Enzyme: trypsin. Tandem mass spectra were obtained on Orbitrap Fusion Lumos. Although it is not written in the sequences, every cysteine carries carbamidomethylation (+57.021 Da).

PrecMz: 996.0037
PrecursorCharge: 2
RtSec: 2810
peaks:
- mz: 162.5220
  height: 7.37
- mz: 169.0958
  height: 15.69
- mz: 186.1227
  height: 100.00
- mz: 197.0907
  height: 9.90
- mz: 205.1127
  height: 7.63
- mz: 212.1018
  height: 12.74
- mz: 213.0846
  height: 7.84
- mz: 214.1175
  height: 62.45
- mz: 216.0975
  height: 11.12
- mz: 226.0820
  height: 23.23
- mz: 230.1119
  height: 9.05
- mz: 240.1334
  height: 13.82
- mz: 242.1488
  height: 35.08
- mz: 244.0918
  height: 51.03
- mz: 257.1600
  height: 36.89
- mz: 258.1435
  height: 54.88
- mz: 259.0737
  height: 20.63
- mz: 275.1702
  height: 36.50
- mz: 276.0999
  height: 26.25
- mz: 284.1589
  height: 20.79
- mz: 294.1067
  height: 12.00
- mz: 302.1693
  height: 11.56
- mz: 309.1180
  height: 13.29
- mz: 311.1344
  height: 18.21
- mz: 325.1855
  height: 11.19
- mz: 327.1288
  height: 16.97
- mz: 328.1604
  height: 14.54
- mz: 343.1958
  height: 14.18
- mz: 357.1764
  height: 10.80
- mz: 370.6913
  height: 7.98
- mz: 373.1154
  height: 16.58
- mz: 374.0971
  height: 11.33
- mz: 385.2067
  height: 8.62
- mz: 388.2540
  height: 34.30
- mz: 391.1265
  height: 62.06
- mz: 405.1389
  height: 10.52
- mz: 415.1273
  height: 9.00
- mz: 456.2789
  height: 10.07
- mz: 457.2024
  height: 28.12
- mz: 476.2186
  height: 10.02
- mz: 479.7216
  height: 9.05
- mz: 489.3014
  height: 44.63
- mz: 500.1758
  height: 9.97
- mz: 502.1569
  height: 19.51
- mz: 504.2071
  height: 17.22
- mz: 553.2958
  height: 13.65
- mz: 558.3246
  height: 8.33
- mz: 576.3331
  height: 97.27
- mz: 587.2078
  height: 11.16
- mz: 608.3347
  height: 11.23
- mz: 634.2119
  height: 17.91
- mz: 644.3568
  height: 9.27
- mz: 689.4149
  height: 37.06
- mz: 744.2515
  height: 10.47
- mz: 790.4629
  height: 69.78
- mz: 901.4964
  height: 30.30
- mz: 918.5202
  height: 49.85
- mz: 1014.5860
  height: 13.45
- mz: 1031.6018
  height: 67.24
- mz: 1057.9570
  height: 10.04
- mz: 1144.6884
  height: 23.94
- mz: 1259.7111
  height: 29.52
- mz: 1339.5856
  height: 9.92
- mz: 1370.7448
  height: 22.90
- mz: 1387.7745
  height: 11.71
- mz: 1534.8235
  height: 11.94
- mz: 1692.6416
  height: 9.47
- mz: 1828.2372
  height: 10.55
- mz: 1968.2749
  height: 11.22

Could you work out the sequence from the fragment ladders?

The precursor, m/z 996.0037 with charge state 2+, has neutral mass 1989.993 Da.

The y series goes from the C-terminus, and its starting value is water plus a proton (19.018):
y2 275.1702: +256.1524 = a gap that could be K + Q
y3 388.2540: +113.0838 = L/I
y4 489.3014: +101.0474 = T
y5 576.3331: +87.0317 = S
y6 689.4149: +113.0818 = L/I
y7 790.4629: +101.0480 = T
y8 918.5202: +128.0573 = Q
y9 1031.6018: +113.0816 = L/I
y10 1144.6884: +113.0866 = L/I
y11 1259.7111: +115.0227 = D
y12 1387.7745: +128.0634 = Q
Remaining mass between the last y ion and MH+: 603.23 = a gap of unknown composition

The b-ion series, read from the N-terminus, with a start of 1.007 (one proton):
b2 214.1175: +213.1102 = a gap that could be G + R, or N + V
b3 328.1604: +114.0429 = N
b4 457.2024: +129.0420 = E

Between the cleavages of b 457.2024 and y 1387.7745, by the precursor mass: 147.03 = M(+15.99)

Combined: [213.1102 Da]NEM[Oxidation]QDLLQTLSTL[256.1524 Da]. These steps give only the mass of each gap. Each L may be isoleucine.

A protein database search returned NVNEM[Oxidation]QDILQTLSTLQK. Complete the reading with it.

213.1102 Da is NV, whose residues add up to 213.111.
256.1524 Da is QK, whose residues add up to 256.154.
Total: 1990.004 Da calculated, 1989.993 Da from the precursor.

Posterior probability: 0.99
Peak identities:
186.1227: a2
197.0907: b2-17
212.1018: internal QT-18
214.1175: b2
216.0975: internal NE-28
226.0820: internal NE-18
230.1119: internal QT
242.1488: internal LQ
244.0918: internal NE
257.1600: y2-18
258.1435: y2-17
275.1702: y2
276.0999: internal M[Oxidation]Q
284.1589: internal TLS-18
302.1693: internal TLS
311.1344: b3-17
325.1855: internal LQT-18
328.1604: b3
343.1958: internal LQT
357.1764: internal QDI
373.1154: internal NEM[Oxidation]-18
388.2540: y3
391.1265: internal NEM[Oxidation]
405.1389: internal EM[Oxidation]Q
456.2789: internal ILQT
457.2024: b4
489.3014: y4
504.2071: internal M[Oxidation]QDI
558.3246: y5-18
576.3331: y5
587.2078: b5-17
689.4149: y6
790.4629: y7
901.4964: y8-17
918.5202: y8
1014.5860: y9-17
1031.6018: y9
1144.6884: y10
1259.7111: y11
1370.7448: y12-17
1387.7745: y12